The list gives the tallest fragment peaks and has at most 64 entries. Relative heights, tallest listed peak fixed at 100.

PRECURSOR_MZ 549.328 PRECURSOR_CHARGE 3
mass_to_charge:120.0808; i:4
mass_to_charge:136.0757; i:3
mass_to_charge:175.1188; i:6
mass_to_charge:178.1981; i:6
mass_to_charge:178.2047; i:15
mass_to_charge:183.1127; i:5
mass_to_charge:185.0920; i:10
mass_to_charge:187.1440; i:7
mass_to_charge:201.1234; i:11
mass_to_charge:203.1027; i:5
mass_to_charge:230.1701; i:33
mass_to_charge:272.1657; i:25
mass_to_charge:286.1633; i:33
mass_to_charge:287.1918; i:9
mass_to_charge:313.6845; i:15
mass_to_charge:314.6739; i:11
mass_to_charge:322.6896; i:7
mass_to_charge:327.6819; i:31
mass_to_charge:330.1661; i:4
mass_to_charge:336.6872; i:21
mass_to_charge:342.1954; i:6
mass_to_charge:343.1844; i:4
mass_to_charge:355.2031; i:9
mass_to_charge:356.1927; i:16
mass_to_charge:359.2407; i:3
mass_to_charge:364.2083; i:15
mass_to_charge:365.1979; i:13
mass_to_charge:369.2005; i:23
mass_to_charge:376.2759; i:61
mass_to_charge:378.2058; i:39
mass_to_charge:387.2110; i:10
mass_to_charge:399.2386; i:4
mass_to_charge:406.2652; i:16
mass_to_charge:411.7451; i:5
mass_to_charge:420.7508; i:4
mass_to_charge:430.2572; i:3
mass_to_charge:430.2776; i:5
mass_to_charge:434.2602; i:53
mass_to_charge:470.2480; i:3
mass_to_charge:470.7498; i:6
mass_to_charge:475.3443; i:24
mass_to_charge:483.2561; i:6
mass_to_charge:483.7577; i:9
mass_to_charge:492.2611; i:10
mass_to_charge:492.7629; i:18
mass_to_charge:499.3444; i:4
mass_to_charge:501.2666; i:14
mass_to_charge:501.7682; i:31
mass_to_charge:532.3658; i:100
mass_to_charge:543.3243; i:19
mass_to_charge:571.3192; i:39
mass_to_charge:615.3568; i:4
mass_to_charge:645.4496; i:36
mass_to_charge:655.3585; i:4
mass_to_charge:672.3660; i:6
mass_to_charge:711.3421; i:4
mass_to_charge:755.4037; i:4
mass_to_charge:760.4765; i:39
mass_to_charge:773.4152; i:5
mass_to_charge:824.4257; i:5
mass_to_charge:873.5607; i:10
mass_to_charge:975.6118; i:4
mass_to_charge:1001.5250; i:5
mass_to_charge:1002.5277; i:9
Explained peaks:
* 376.2759 = y1 +K[TMT6plex]
* 475.3443 = y2 +V
* 532.3658 = y3 +G
* 645.4496 = y4 +I
* 760.4765 = y5 +D
* 873.5607 = y6 +I
* 287.1918 = b1 +[TMT6plex]-G
* 434.2602 = b2 +F
* 571.3192 = b3 +H
* 286.1633 = b3 2+
* 672.3660 = b4 +T
* 336.6872 = b4 2+
* 773.4152 = b5 +T
* 387.2110 = b5 2+
* 1001.5250 = b7 +ID
* 501.2666 = b7 2+
* 327.6819 = b4-H2O 2+
* 755.4037 = b5-H2O
* 378.2058 = b5-H2O 2+
* 492.2611 = b7-H2O 2+
* 406.2652 = a2
* 543.3243 = precursor-H2O 3+
* 185.0920 = internal TT-H2O
* 203.1027 = internal TT
* 330.1661 = internal TID
* 120.0808 = Imm-F
* 230.1701 = cleaved tag
Possible sequences:
  [TMT6plex]-GFHTTIDIGVK[TMT6plex], 0.99
Modifications: a TMT 6/10/11-plex tag on the N-terminus and a TMT 6/10/11-plex tag on K11; Elemental formula: C70[13C]8H126N16[15N]2O20; Monoisotopic mass: 1644.9605 Da; Share of listed intensity explained: 66%; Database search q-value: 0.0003; Taxon: Mus musculus; Neutral mass: 1644.962 Da; Order not shown by the fragments: none

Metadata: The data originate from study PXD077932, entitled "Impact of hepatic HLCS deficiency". The analysed material came from Mus musculus. Proteins were digested with trypsin. The instrument was Orbitrap Fusion Lumos, and the fragmentation method was HCD.